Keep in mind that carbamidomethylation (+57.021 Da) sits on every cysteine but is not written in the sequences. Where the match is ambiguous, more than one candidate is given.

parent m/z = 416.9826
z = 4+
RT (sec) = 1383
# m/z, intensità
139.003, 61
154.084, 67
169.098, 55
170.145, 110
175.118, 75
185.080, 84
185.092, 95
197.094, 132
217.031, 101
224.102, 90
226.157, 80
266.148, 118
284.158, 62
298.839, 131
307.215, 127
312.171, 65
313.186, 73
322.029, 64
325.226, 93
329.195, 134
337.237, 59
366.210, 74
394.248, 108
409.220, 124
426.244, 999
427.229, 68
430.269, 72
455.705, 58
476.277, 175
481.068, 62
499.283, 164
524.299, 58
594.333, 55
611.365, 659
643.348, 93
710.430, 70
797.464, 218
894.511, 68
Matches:
1) KPVSSSGAGPSVGKPPGR: 0.99
Modifications: none | Monoisotopic mass: 1663.9006 Da | Error: +0.4 ppm | Intensity explained: 71% | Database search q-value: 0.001 | Species: Arabidopsis thaliana | Measured neutral mass: 1663.901 Da
Ions assigned: 175.118 y1 +R; 329.195 y3 +PG; 426.244 y4 +P; 611.365 y6 +GK; 710.430 y7 +V; 797.464 y8 +S; 894.511 y9 +P; 298.839 y9+++; 476.277 y10++ +G; 226.157 b2 +KP; 325.226 b3 +V; 499.283 b5 +SS; 643.348 b7 +SG; 312.171 y3-NH3; 409.220 y4-NH3; 594.333 y6-NH3; 307.215 b3-H2O; 394.248 b4-H2O; 185.092 internal-PS

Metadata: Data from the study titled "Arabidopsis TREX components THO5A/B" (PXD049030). Source species: Arabidopsis thaliana. Affinity purification combined with mass spectrometry of GS-tagged components of the Arabidopsis THO/TREX complex in cultured cells, to identify complex subunits. The study shows that THO5A and THO5B co-purify with the THO core complex and examines their role in mRNA export. Sample conditions: material: cultured cells; extract: IgG affinity purification of GS-tagged protein, in-gel tryptic digest. Proteins were cut into peptides with trypsin. Which instrument? maXis.